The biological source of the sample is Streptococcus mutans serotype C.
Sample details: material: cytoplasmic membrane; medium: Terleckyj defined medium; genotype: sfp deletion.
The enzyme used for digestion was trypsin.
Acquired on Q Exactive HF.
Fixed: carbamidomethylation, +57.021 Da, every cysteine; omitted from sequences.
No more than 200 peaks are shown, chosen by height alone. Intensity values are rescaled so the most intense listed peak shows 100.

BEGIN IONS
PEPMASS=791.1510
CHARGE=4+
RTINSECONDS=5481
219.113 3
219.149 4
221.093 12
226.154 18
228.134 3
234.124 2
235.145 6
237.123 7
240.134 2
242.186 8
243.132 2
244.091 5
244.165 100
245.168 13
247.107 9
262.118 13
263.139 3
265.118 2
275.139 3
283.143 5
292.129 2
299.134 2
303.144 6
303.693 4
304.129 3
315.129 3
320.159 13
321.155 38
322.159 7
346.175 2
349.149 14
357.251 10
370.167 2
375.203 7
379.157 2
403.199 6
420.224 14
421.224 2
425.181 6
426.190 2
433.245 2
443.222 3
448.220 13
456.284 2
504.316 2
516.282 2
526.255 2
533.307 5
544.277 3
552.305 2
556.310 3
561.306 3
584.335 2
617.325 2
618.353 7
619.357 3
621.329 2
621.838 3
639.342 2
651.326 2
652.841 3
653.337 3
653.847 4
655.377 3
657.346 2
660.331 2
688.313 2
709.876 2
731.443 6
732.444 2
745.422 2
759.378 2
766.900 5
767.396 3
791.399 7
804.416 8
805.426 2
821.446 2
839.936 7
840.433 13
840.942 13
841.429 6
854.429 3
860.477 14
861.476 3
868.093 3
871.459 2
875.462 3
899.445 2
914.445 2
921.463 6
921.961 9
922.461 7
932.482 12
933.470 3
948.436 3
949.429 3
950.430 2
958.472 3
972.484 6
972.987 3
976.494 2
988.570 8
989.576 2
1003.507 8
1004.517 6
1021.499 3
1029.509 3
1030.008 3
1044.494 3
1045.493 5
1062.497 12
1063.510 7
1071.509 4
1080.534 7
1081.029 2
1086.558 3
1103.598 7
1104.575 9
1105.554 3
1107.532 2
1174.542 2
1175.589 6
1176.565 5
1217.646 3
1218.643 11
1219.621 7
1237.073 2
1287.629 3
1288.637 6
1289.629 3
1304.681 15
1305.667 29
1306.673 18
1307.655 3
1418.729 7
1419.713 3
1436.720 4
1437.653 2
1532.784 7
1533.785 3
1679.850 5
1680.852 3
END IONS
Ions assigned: 244.165 y2 | 357.251 y3 | 504.316 y4 | 618.353 y5 | 731.443 y6 | 860.477 y7 | 988.570 y8 | 1103.598 y9 | 552.305 y9++ | 1218.643 y10 | 1305.667 y11 | 653.337 y11++ | 1418.729 y12 | 709.876 y12++ | 1532.784 y13 | 766.900 y13++ | 1679.850 y14 | 840.433 y14++ | 921.961 y15++ | 1029.509 y17++ | 1237.073 y21++ | 349.149 b4 | 448.220 b5 | 561.306 b6 | 804.416 b8 | 932.482 b9 | 1003.507 b10 | 1104.575 b11 | 660.331 b13++ | 972.484 b18++ | 226.154 y2-H2O | 1287.629 y11-H2O | 1288.637 y11-NH3 | 1071.509 y18-NH3++ | 1086.558 b11-H2O | 544.277 b11-NH3++ | 651.326 b13-H2O++ | 1021.499 b19-NH3++ | 321.155 a4 | 420.224 a5 | 533.307 a6 | 221.093 internal GY | 228.134 internal NI | 234.124 internal FN-CO | 235.145 internal YV-CO | 237.123 internal TY-CO | 242.186 internal LK | 243.132 internal EI | 244.091 internal DQ | 247.107 internal TY-H2O | 262.118 internal FN | 263.139 internal YV | 265.118 internal TY | 292.129 internal AGY | 315.129 internal DQA | 320.159 internal GYV | 375.203 internal FNI | 379.157 internal NTY | 425.181 internal YFN | 433.245 internal GYVL | 443.222 internal KDQA | 456.284 internal VLKD | 245.168 y2 13C | 322.159 a4 13C | 421.224 a5 13C | 619.357 y5 13C | 732.444 y6 13C | 767.396 y13++ 13C | 805.426 b8 13C | 840.942 y14++ 13C | 861.476 y7 13C | 922.461 y15++ 13C | 972.987 b18++ 13C | 989.576 y8 13C | 1004.517 b10 13C | 1030.008 y17++ 13C | 1306.673 y11 13C | 1533.785 y13 13C | 1680.852 y14 13C
Best hit: GAGYVLKDQATNTYFNISDN[Deamidated]KEINFLPK - 95%
Mods: deamidation on N20 | Elemental formula: C143H217N35O46 | Calculated monoisotopic mass: 3160.5717 Da | Matched intensity: 73% | Bonds covered: 22 of 27 | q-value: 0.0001 | Source protein: Glucosyltransferase-I (gtfB, P08987) | Location: 1031-1058 | Protein's organism: Streptococcus mutans | Precursor neutral mass: 3160.575 Da